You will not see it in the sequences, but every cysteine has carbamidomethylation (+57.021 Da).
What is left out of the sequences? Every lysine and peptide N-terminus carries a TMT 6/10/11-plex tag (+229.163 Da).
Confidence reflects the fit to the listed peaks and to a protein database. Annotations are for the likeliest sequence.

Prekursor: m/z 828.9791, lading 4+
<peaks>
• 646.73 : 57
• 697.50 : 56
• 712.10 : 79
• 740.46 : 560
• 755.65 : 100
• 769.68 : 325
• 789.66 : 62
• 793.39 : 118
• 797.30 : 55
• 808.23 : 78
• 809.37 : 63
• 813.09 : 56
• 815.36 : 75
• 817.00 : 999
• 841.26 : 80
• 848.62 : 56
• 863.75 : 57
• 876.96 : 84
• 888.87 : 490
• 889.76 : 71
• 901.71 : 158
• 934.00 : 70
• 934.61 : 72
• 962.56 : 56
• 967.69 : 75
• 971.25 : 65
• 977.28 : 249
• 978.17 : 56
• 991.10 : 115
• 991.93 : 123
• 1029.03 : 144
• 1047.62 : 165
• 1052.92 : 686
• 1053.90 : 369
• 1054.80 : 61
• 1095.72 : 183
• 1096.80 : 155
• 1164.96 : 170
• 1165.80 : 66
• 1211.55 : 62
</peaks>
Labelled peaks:
1095.72: y10+
888.87: y14++
1211.55: y17++ +CQK
841.26: y18+++ +V
991.10: y22+++
793.39: b5+
769.68: b9++
740.46: b13+++
977.28: b20+++
1096.80: y10+ M+1
ID: LSYAEVCQKPPKEPSSVLVQPLR
Chance of being right: 0.90
PTMs: only the fixed ones; Molecular formula: C141[13C]12H253N34[15N]3O41S; Calculated monoisotopic mass: 3311.8884 Da; Precursor error: -0.3 ppm; Explained intensity: 35%; Bond coverage: 6 of 22

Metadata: Sample organism: Homo sapiens. The protease used was trypsin. Instrument and fragmentation method: Orbitrap Fusion, CID. Fragments were measured at unit resolution, so match them within 0.5 m/z.